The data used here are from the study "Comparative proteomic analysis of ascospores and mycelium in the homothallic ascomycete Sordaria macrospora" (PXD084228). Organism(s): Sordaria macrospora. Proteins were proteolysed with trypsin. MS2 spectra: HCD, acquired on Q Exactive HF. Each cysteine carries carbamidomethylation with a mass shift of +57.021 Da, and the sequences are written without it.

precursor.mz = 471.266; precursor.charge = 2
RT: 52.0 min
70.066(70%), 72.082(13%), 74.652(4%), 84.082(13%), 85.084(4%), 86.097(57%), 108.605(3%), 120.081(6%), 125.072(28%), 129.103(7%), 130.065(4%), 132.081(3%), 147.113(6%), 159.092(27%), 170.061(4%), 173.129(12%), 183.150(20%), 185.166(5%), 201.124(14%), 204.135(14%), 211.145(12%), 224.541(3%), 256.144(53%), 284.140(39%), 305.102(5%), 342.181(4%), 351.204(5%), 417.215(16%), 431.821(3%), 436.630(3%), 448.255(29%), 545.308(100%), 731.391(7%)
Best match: LPWPPFGK
P(correct): 0.99
Chemical formula: C49H68N10O9; Backbone bonds with an ion: 6 of 7; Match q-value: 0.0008; Protein match: Tricarboxylate transport protein (SMACR_07563, A0A8S8ZI96); Residues: 60-67; Protein's organism: Sordaria macrospora; Neutral mass: 940.517 Da; Order taken from the database: L1-P2
Labelled peaks:
70.066(70%) imm. P, 72.082(13%) none, 74.652(4%) none, 84.082(13%) imm. K-NH3, 85.084(4%) none, 86.097(57%) imm. L/I, 108.605(3%) none, 120.081(6%) imm. F, 125.072(28%) none, 129.103(7%) y1-H2O, 130.065(4%) none, 132.081(3%) none, 147.113(6%) y1, 159.092(27%) imm. W, 170.061(4%) none, 173.129(12%) none, 183.150(20%) a2, 185.166(5%) none, 201.124(14%) none, 204.135(14%) y2, 211.145(12%) b2, 224.541(3%) none, 256.144(53%) int. PW-CO, 284.140(39%) int. PW, 305.102(5%) none, 342.181(4%) int. PPF, 351.204(5%) y3, 417.215(16%) none, 431.821(3%) none, 436.630(3%) none, 448.255(29%) y4, 545.308(100%) y5, 731.391(7%) y6